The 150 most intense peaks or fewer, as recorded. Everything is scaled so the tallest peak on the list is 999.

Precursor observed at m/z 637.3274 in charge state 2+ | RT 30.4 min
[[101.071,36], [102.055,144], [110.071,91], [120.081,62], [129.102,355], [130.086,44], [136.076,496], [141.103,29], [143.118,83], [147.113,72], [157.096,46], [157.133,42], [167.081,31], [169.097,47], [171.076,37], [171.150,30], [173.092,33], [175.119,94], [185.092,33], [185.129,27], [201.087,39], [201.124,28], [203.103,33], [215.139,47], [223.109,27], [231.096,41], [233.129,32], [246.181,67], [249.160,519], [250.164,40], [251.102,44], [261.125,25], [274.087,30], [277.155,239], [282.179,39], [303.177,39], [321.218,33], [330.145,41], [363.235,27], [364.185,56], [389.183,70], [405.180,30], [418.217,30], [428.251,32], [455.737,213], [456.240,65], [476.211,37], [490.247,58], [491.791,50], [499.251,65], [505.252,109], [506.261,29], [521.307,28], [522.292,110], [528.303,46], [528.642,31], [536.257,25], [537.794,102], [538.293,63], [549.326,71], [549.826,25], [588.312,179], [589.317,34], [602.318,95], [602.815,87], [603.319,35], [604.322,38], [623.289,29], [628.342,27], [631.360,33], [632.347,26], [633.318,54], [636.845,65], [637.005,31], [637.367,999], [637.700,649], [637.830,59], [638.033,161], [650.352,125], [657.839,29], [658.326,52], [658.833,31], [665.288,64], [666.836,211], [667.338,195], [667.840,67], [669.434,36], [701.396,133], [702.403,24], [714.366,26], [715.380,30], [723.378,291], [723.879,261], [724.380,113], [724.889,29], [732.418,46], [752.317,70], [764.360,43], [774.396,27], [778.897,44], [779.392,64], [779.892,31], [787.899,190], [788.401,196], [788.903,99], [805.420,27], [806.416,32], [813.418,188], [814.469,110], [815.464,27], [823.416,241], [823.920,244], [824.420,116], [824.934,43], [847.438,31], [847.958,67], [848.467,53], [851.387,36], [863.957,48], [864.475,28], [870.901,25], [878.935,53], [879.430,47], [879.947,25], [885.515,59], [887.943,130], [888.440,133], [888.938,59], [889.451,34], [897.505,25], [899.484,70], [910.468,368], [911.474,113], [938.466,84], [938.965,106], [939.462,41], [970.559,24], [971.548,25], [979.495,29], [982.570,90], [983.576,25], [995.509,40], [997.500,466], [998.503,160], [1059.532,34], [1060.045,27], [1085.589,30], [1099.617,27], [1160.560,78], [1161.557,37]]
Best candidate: LYSPYQFEVK, confident
PTMs: none
Calculated mass: 1272.6390 Da
Cleavages seen: 8 of 9
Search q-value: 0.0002
Fragment matches: 101.07 = imm(Q) | 102.06 = imm(E) | 120.08 = imm(F) | 129.10 = y1-H2O | 130.09 = y1-NH3 | 136.08 = imm(Y) | 147.11 = y1 | 246.18 = y2 | 249.16 = a2 | 250.16 = a2+i | 277.16 = b2 | 364.19 = b3 | 389.18 = internal-PYQ | 405.18 = internal-QFE | 455.74 = y7²⁺ | 456.24 = y7²⁺+i | 476.21 = internal-SPYQ | 490.25 = y8-H2O²⁺ | 499.25 = y8²⁺ | 522.29 = y4 | 650.35 = y5 | 665.29 = internal-PYQFE | 764.36 = internal-PYQFEV | 813.42 = y6 | 910.47 = y7 | 911.47 = y7+i | 979.50 = y8-H2O | 997.50 = y8 | 998.50 = y8+i | 1160.56 = y9 | 1161.56 = y9+i

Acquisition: Organism: Akkermansia muciniphila ATCC BAA-835. Recorded for this sample: strain: MucT (ATCC BAA-835); material: cells; medium: basal medium; treatment: vehicle control; time: 12 h. Digestion: trypsin. Acquired on Orbitrap Exploris 480 with HCD.